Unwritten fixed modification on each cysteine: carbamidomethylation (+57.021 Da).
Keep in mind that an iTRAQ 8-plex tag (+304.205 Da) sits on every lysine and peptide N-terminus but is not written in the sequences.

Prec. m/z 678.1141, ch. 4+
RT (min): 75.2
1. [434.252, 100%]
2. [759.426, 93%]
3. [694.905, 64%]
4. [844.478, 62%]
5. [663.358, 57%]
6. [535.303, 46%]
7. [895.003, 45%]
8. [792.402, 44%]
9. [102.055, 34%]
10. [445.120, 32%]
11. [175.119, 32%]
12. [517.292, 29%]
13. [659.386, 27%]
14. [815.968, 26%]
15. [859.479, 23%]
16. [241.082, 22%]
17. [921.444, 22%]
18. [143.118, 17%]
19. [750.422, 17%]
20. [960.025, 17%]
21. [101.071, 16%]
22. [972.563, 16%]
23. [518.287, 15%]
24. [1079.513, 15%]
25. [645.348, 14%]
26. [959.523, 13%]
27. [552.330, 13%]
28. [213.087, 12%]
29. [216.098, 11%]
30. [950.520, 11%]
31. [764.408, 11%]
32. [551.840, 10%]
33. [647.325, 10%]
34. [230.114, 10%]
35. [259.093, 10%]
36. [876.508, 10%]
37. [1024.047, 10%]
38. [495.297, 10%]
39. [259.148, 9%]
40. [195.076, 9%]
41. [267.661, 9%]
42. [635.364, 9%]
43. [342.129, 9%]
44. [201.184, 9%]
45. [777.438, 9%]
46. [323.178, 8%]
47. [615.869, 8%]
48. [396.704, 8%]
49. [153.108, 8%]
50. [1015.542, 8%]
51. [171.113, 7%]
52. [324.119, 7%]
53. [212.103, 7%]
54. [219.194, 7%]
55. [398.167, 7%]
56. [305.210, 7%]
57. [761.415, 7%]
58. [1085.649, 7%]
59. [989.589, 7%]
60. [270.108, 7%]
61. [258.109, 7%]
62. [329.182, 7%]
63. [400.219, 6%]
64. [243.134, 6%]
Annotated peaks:
175.12 y1
777.44 y6
876.51 y7
989.59 y8
495.30 y8^2
551.84 y9^2
615.87 y10^2
659.39 y11^2
694.91 y12^2
759.43 y13^2
815.97 y14^2
844.48 y15^2
895.00 y16^2
959.52 y17^2
1024.05 y18^2
434.25 b1
535.30 b2
663.36 b3
792.40 b4
921.44 b5
1079.51 b7
518.29 y4-NH3
647.33 y5-NH3
859.48 y7-NH3
972.56 y8-NH3
1085.65 y9-NH3
750.42 y13-H2O^2
950.52 y17-H2O^2
517.29 b2-H2O
645.35 b3-H2O
635.36 a3
764.41 a4
143.12 internal GI-CO
171.11 internal GI
212.10 internal TQ-H2O
216.10 internal SQ
230.11 internal TQ
241.08 internal EE-H2O
243.13 internal IE
258.11 internal QE
259.09 internal EE
329.18 internal SQL
400.22 internal ASQL
101.07 imm. Q
102.06 imm. E
305.21 tag ion
960.03 y17^2 iso1
Candidate: ETQEETGIEASQLIVLEGFRR
Conf.: secure, 99%
Explained intensity: 86% | Cleavages seen: 16 of 20 | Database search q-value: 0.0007 | From protein: Bis(5'-nucleosyl)-tetraphosphatase [asymmetrical] (Nudt2, Q6PEC0) | Location: 58-78 | Stretches of unproven order: L16-R20

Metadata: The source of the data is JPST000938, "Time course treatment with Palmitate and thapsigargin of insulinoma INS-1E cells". This one is from Rattus rattus. Recorded for this sample: material: INS-1E insulinoma cells; strain: INS-1E. Proteins were proteolysed with trypsin. Acquisition details: instrument LTQ Orbitrap Velos, fragmentation HCD.